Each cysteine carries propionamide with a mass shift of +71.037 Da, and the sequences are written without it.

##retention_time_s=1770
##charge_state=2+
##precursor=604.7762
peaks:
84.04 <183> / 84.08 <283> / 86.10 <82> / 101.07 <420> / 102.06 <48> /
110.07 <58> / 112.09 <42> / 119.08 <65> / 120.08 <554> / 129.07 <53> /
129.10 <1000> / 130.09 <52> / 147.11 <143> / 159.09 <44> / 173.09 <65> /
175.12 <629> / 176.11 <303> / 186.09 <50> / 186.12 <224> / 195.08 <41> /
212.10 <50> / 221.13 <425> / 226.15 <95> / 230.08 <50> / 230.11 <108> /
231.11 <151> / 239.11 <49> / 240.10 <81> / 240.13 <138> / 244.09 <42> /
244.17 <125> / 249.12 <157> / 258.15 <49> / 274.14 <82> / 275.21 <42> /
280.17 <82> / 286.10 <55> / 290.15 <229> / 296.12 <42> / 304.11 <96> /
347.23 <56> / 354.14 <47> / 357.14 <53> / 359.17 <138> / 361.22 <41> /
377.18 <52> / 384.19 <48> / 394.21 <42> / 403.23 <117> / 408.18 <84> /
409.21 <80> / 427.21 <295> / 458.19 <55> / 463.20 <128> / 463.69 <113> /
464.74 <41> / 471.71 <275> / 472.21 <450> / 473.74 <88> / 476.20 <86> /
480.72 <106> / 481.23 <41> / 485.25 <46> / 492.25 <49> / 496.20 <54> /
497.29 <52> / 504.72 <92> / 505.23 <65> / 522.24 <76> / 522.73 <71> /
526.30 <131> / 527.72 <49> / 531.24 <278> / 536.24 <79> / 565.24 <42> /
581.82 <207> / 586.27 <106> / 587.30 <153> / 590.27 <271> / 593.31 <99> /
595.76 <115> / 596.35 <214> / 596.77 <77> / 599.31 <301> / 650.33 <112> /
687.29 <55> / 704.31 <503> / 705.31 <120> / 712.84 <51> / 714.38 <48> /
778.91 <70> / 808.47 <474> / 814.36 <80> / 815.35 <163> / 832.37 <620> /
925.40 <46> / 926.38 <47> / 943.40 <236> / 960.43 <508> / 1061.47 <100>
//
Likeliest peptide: FTQQNYHDR - very high
Precursor mass error: +0.7 ppm
Bond coverage: 8 of 8
Protein: GTP-binding protein 4 (GTPBP4, Q9BZE4)
Neutral mass: 1207.538 Da
Peak assignments:
175.12  y1
832.37  y6
120.08  Imm-F
960.43  y7
704.31  y5
472.21  y7-NH3^2
221.13  a2
101.07  Imm-Q
427.21  y3
531.24  y8^2
471.71  y7-H2O^2
590.27  y4
943.40  y7-NH3
290.15  y2
84.04  Imm-Q-NH3
815.35  y6-NH3
249.12  b2
231.11  b2-H2O
359.17  b3-H2O
230.11  int. TQ
480.72  y7^2
1061.47  y8
408.18  y6-NH3^2
814.36  y6-H2O
522.24  y8-H2O^2
522.73  y8-NH3^2
110.07  Imm-H
687.29  y5-NH3
377.18  b3
212.10  int. TQ-H2O
112.09  Imm-R-NH3

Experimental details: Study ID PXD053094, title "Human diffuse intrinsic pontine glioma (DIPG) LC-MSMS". The sample analysed here came from Homo sapiens. Experimental condition: material: anti-Flag immunoprecipitate from whole-cell lysate; extract: Flag affinity pull-down, SDS-PAGE gel bands. Proteins were subjected to digestion with trypsin. Instrument: Q Exactive HF (fragmentation by HCD).